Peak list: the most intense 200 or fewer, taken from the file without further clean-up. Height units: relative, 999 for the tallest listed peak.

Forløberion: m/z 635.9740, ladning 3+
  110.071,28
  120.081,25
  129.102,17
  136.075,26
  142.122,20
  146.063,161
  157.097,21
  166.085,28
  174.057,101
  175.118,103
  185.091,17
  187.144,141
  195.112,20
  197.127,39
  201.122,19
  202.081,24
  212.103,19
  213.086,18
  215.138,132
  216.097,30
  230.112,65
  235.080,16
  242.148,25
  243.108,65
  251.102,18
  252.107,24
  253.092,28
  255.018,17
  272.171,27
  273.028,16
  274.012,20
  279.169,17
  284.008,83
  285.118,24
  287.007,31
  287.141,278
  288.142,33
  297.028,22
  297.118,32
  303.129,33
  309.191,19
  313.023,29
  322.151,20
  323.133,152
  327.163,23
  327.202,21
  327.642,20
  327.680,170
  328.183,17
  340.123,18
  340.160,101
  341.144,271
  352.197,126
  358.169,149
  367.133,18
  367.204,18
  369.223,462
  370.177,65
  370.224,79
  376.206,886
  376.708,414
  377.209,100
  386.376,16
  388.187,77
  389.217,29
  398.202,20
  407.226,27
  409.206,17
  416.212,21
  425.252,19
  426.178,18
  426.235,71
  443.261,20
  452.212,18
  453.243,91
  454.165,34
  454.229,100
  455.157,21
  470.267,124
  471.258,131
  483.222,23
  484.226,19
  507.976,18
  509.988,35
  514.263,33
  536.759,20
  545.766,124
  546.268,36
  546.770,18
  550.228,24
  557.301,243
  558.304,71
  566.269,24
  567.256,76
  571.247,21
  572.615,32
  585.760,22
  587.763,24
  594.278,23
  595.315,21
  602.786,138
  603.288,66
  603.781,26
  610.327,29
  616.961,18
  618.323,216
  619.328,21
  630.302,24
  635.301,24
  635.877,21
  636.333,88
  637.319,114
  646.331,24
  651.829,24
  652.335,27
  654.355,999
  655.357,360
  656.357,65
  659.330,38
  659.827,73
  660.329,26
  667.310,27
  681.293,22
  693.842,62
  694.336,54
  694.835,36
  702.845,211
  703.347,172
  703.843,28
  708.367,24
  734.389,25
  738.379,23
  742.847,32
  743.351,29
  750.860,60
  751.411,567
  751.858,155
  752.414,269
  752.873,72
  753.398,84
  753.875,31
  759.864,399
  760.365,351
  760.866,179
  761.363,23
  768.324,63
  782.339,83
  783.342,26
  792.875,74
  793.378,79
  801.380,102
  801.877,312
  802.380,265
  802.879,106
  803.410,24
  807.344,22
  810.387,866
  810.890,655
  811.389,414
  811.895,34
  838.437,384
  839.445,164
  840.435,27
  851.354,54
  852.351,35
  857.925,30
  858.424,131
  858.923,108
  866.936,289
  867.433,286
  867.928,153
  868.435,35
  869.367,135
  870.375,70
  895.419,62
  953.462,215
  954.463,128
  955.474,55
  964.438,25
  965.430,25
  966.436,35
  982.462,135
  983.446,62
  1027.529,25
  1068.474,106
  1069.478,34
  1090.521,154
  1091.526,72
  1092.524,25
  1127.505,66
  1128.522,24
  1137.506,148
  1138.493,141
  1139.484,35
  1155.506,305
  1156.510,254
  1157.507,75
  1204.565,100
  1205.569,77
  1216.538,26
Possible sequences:
1) (ac)-MITNSLNHDSPPSTPPR (99%)
PTMs: acetylation on the N-terminus
Elemental formula: C80H128N24O28S
Theoretical neutral mass: 1904.9051 Da
Precursor mass error: -2.6 ppm
Matched intensity: 73%
Bond coverage: 15 of 16
Organism: Homo sapiens
Precursor neutral mass: 1904.900 Da
Residues the ladder does not order: H8-D9
Matched peaks: 110.071 H immonium, 146.063 a1, 157.097 internal SP-CO, 174.057 b1, 175.118 y1, 185.091 internal SP, 187.144 internal IT-CO, 195.112 internal PP, 197.127 internal IT-H2O, 201.122 internal SL, 202.081 internal NS, 215.138 internal IT, 216.097 internal TN, 252.107 internal NH, 253.092 internal HD, 272.171 y2, 285.118 internal TNS-H2O, 287.141 b2, 288.142 b2 isotope, 303.129 internal TNS, 327.680 y6++, 328.183 y6++ isotope, 340.123 internal HDS, 352.197 y3-NH3, 367.133 internal NHD, 367.204 y7-H2O++, 369.223 y3, 370.177 b3-H2O, 370.224 y3 isotope, 376.206 y7++, 376.708 y7++ isotope, 377.209 y7++ 2nd isotope, 388.187 b3, 416.212 internal ITNS, 453.243 y4-NH3, 454.165 internal NHDS, 470.267 y4, 536.759 y10-H2O++, 545.766 y10++, 546.268 y10++ isotope, 546.770 y10++ 2nd isotope, 557.301 y5, 558.304 y5 isotope, 571.247 b5-H2O, 594.278 y11-NH3++, 602.786 y11++, 603.288 y11++ isotope, 630.302 parent-NH3+++, 654.355 y6, 655.357 y6 isotope, 656.357 y6 2nd isotope, 659.330 y12++, 693.842 y13-H2O++, 702.845 y13++, 703.347 y13++ isotope, 703.843 y13++ 2nd isotope, 750.860 y14-H2O++, 751.411 y7, 752.414 y7 isotope, 759.864 y14++, 760.365 y14++ isotope, 760.866 y14++ 2nd isotope, 761.363 y14++ 3rd isotope, 801.380 y15-H2O++, 801.877 y15-NH3++, 802.380 y15-NH3++ isotope, 802.879 y15-NH3++ 2nd isotope, 810.387 y15++, 810.890 y15++ isotope, 811.389 y15++ 2nd isotope, 811.895 y15++ 3rd isotope, 838.437 y8, 839.445 y8 isotope, 857.925 y16-H2O++, 858.424 y16-NH3++, 858.923 y16-NH3++ isotope, 866.936 y16++, 867.433 y16++ isotope, 867.928 y16++ 2nd isotope, 868.435 y16++ 3rd isotope, 1068.474 b9, 1069.478 b9 isotope, 1090.521 y10, 1091.526 y10 isotope, 1092.524 y10 2nd isotope, 1127.505 a10, 1137.506 b10-H2O, 1155.506 b10, 1156.510 b10 isotope, 1157.507 b10 2nd isotope, 1204.565 y11, 1205.569 y11 isotope

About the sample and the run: The specimen is from Homo sapiens. For digestion, trypsin was used. Acquired with HCD fragmentation.